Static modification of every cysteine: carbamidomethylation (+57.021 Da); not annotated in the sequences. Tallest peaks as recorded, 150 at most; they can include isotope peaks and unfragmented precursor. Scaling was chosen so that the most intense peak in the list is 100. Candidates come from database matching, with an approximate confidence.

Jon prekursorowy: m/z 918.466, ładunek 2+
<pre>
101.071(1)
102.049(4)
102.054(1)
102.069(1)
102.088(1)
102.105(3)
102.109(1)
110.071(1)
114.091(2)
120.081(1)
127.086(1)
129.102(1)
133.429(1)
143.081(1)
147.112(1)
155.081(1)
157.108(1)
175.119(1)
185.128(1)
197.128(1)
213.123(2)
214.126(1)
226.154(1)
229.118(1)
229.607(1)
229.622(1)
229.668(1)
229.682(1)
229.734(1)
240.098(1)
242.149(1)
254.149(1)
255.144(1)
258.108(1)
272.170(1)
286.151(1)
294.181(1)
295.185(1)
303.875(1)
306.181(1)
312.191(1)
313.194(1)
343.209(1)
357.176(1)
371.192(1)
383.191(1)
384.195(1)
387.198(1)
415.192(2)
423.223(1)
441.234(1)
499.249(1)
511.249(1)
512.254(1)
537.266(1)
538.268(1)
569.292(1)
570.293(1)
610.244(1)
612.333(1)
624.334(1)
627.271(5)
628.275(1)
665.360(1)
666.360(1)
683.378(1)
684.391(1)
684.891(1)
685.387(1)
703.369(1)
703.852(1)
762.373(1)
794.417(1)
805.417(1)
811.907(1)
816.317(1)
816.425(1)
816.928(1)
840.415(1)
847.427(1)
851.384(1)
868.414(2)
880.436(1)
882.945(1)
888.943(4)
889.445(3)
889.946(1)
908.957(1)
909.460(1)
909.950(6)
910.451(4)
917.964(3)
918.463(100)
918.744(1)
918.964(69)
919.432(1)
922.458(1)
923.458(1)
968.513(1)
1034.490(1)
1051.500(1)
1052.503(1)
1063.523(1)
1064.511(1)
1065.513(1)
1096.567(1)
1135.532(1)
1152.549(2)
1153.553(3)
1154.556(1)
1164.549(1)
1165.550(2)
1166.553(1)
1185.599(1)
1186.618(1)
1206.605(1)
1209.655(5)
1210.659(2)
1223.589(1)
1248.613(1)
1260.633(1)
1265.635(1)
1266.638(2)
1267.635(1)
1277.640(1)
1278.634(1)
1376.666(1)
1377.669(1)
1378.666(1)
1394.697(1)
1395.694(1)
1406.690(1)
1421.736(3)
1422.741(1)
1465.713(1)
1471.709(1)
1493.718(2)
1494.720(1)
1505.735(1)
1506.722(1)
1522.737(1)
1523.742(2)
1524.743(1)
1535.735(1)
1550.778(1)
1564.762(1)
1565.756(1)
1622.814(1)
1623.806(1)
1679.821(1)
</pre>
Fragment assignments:
* 101.071 = immonium Q
* 102.054 = immonium E
* 157.108 = y1-H2O
* 175.119 = y1
* 255.144 = y2-NH3
* 272.170 = y2
* 286.151 = b2
* 343.209 = y3
* 357.176 = int. DLQ
* 387.198 = a3
* 415.192 = b3
* 610.244 = b5-NH3
* 627.271 = b5
* 628.275 = b5 iso1
* 840.415 = y15^2
* 851.384 = b7-NH3
* 868.414 = b7
* 909.460 = precursor-H2O^2
* 909.950 = precursor-NH3^2
* 910.451 = precursor-NH3^2 iso1
* 918.463 = precursor^2
* 918.964 = precursor^2 iso1
* 968.513 = y9
* 1096.567 = y10
* 1206.605 = b10
* 1209.655 = y11
* 1210.659 = y11 iso1
* 1277.640 = b11
* 1278.634 = b11 iso1
* 1421.736 = y13
* 1422.741 = y13 iso1
* 1493.718 = b13
* 1494.720 = b13 iso1
* 1550.778 = y14
* 1564.762 = b14
* 1565.756 = b14 iso1
* 1679.821 = y15
Best match: REEPDLQPQLASEAPR
Conf.: 99%
Chemical formula: C77H126N24O28
Calculated monoisotopic mass: 1834.9173 Da
Backbone bonds with an ion: 11 of 15
From protein: Striated muscle preferentially expressed protein kinase (SPEG, Q15772)
Residues: 281-296
Protein's organism: Homo sapiens
Neutral mass: 1834.917 Da

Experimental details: The material is from Homo sapiens. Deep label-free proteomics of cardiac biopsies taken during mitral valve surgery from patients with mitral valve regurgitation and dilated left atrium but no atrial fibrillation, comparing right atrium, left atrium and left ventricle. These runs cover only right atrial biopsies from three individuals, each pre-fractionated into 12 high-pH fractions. Conditions of this sample: material: right atrium biopsy; clinical group: mitral valve regurgitation; fraction: 2. Digest: trypsin. The spectra come from Q Exactive, and fragmentation was by HCD.